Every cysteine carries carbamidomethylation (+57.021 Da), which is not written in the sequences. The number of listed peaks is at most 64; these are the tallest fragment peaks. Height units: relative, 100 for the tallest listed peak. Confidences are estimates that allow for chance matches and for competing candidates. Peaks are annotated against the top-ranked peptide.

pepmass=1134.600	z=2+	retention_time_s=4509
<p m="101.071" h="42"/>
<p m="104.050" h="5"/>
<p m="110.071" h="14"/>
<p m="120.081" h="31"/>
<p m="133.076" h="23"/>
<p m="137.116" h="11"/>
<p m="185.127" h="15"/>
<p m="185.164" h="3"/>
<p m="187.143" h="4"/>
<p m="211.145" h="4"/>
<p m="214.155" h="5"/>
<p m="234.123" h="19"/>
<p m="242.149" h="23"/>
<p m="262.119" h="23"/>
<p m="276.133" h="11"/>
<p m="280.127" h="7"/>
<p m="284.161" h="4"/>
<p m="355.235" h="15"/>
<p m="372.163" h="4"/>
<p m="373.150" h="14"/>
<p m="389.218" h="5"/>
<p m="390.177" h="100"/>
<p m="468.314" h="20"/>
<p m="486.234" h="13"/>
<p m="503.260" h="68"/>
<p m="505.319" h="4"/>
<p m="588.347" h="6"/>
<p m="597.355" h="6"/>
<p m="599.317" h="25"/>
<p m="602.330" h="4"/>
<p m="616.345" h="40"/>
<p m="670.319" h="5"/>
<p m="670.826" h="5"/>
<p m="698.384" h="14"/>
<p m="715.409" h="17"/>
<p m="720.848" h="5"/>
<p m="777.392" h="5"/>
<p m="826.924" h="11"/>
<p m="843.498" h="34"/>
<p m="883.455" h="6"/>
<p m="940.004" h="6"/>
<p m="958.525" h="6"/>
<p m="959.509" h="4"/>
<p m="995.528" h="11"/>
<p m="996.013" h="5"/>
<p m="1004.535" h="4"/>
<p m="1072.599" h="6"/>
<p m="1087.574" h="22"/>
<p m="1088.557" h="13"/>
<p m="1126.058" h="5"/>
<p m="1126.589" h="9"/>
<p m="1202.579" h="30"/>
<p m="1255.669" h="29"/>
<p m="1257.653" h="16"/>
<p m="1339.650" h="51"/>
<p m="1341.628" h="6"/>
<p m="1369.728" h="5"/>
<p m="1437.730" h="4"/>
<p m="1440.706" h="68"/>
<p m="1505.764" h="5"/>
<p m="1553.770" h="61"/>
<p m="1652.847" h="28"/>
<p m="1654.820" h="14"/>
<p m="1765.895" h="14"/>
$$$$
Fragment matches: {"imm. Q": 101.07, "imm. H": 110.07, "imm. F": 120.08, "y1": 185.13, "a2": 234.12, "y2": 242.15, "b2": 262.12, "internal FQ": 276.13, "y3": 355.24, "b3-H2O": 372.16, "b3-NH3": 373.15, "internal FQL": 389.22, "b3": 390.18, "y4": 468.31, "b4-NH3": 486.23, "b4": 503.26, "a5": 588.35, "y5": 597.36, "b5-NH3": 599.32, "b5": 616.35, "y11++": 670.32, "y11++ isotope": 670.83, "b6-NH3": 698.38, "b6": 715.41, "y12++": 720.85, "y13++": 777.39, "y14++": 826.92, "y7": 843.50, "y15++": 883.46, "y16++": 940.00, "y8": 958.53, "y17-NH3++": 995.53, "y9": 1087.57, "y10": 1202.58, "y11": 1339.65, "y12": 1440.71, "y13": 1553.77, "y14": 1652.85, "b14-NH3": 1654.82}
Putative peptide: NFQLLVITHDEDFVELLGR[+10.0083]
Confidence: 99%
Could also be: -
Modified residues: a heavy SILAC label on R19; Bond coverage: 16 of 18; Protein: DNA repair protein RAD50 (RAD50, Q92878); Protein positions: 1261-1279; Organism: Homo sapiens; Neutral mass: 2267.185 Da; Residues whose order the peaks leave open: N1-F2, F13-V14

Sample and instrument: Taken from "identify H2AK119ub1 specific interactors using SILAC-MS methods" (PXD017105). The sample was prepared from Homo sapiens. Recorded for this sample: strain: HEK293T; material: nuclear extract pull-down; extract: mononucleosome pull-down, in-gel digest; bait: H2AK119ub1 mononucleosome and unmodified H2A mononucleosome mixed. Proteins were cut into peptides with trypsin. Acquired on Q Exactive with HCD.